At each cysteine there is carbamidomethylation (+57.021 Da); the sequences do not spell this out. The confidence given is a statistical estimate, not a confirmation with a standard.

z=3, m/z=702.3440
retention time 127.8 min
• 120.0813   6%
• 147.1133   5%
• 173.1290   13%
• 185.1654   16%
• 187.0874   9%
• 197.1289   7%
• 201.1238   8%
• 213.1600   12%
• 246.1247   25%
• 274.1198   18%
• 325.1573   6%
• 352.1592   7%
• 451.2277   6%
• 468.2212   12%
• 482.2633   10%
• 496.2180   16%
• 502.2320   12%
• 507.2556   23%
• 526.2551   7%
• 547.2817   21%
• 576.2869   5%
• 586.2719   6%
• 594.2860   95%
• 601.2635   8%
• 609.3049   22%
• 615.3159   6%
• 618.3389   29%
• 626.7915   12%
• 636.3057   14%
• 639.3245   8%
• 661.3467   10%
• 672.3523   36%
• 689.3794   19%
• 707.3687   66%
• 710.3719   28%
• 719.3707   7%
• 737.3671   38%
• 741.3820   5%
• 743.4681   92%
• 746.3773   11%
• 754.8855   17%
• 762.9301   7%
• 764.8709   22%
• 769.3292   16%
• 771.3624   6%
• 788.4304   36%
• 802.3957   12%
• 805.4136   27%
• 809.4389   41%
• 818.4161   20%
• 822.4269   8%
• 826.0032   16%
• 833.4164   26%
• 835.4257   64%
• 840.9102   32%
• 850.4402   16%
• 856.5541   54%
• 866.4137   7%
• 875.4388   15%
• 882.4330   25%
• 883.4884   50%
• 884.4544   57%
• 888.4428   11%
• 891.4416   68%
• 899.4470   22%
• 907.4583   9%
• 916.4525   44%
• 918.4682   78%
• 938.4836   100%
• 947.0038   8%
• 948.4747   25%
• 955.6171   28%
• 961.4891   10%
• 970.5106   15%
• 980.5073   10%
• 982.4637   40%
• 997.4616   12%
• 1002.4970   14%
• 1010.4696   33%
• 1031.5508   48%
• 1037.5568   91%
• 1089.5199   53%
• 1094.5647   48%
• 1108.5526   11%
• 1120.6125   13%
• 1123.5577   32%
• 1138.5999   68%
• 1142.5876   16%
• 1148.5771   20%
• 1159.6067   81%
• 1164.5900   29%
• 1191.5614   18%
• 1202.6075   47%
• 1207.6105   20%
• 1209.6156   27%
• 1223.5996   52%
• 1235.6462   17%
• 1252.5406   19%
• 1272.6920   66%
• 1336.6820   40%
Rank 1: SWTDAAHLQIM(ox)QLSSSSAR (0.99)
Modified residues: oxidation on M11
Monoisotopic mass: 2104.0008 Da
Cleavages seen: 10 of 18
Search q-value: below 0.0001
From protein: Dense granule protein DG32 (BN1205_054660, B9Q183)
Location: 182-200
Observed mass: 2104.010 Da
Peak annotations: y6 594.2860, y11-CH4SO 1159.6067, y9-CH4SO 918.4682, y12-CH4SO 1272.6920, y7 707.3687, y8 835.4257, y17-CH4SO++ 884.4544, y11 1223.5996, y10-CH4SO 1031.5508, y17++ 916.4525, y12 1336.6820, y9 982.4637, y13++ 737.3671, b9 1010.4696, b10 1123.5577, a2 246.1247, y5 507.2556, y8-NH3 818.4161, b2 274.1198, b7 769.3292, b11-H2O++ 626.7915, y17-H2O++ 907.4583

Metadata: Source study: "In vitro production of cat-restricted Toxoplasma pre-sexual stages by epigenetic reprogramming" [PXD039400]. Species listed for the study: Homo sapiens and Toxoplasma gondii RH. The sample: strain: RH AP2XII-1 mAID / AP2XI-2 mAID; material: infected human foreskin fibroblast cells; genotype: AP2XII-1 and AP2XI-2 conditional double knockdown (auxin-inducible degron); treatment: indole-3-acetic acid (AP2 depletion); time: 48 h; medium: DMEM with 10% fetal bovine serum. Proteolytic enzyme: trypsin. Instrument | Q Exactive HF.